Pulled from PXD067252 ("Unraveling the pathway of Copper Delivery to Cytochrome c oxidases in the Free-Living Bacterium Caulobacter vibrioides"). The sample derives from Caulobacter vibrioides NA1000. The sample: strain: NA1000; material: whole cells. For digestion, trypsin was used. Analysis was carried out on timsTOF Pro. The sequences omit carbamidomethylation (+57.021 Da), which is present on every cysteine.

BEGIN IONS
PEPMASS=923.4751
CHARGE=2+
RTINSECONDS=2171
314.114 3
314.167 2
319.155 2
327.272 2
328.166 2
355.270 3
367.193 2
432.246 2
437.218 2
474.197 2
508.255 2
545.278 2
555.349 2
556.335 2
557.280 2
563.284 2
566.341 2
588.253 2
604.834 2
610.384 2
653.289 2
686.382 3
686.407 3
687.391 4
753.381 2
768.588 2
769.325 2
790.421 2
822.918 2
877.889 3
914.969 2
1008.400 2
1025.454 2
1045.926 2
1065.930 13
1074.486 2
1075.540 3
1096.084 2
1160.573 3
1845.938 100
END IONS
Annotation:
y3	319.155
y4	432.246
y5	563.284
y8	790.421
y12	1160.573
b3	355.270
b5	555.349
b6	686.382
b11^2	557.280
y5-18	545.278
a3	327.272
prec-17^2	914.969
prec	1845.938
Top candidate: KILEAMPDGTGVAMIDGK [good, 90%]
Calculated monoisotopic mass: 1844.9376 Da
Error: -1.1 ppm
Protein match: Citrate lyase beta subunit (CCNA_03094, A0A0H3CAR4)
Residues: 302-319
Taxon: Caulobacter vibrioides
Precursor neutral mass: 1844.936 Da